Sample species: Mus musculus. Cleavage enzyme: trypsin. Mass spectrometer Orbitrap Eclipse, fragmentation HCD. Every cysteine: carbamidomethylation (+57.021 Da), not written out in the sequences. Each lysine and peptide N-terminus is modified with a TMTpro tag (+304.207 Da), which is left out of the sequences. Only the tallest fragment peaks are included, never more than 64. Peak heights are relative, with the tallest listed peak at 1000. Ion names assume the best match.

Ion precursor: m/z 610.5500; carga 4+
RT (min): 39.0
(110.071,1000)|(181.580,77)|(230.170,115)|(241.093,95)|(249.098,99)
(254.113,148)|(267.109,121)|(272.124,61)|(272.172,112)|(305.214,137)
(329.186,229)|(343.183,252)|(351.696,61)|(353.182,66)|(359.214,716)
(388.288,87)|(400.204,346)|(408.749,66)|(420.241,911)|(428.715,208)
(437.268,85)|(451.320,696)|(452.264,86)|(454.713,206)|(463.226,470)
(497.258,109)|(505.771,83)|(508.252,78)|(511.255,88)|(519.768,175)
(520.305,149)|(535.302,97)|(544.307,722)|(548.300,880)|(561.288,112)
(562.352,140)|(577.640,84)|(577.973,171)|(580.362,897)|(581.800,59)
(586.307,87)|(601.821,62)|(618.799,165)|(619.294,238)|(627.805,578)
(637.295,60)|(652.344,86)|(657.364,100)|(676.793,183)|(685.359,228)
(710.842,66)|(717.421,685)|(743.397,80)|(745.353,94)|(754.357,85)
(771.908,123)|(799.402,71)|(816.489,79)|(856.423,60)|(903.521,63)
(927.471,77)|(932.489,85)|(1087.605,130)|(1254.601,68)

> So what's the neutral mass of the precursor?
2438.171 Da [(m/z − 1.00728) × 4].

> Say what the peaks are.
y1+ +K (451.320), y2+ +E (580.362), y3+ +H (717.421), y3++ (359.214), y4+ +V (816.489), y4++ (408.749), y5+ +S (903.521), y5++ (452.264), y7+ +PS (1087.605), y7++ (544.307), y8++ +D (601.821), y9++ +T (652.344), b1+ +D (420.241), b2+ +Q (548.300), b3+ +H (685.359), b3++ (343.183), b4+ +N (799.402), b4++ (400.204), b5+ +G (856.423), b5++ (428.715), b9++ (676.793), y2-H2O+ (562.352), y7-H2O++ (535.302), y11-H3PO4++ (743.397), y12-H3PO4++ (771.908), b6-H3PO4++ (463.226), b7-H3PO4++ (519.768), b9-H3PO4+ (1254.601), b9-H3PO4++ (627.805), a2+ (520.305), a3+ (657.364), int(HE-H2O) (249.098), int(PSS-H2O) (254.113), int(HE) (267.109), int(PSS) (272.124), int(PSSVH) (508.252), int(PSSVHE) (637.295), immonium H (110.071), tag ion (305.214)

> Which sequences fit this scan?
1. DQHNGS[Phospho]LTDPSSVHEK: 99%

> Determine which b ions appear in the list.
b1, b2, b3, b4, b5 and b9.

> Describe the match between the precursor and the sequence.
The error is -0.6 ppm relative to the theoretical m/z of 610.5504.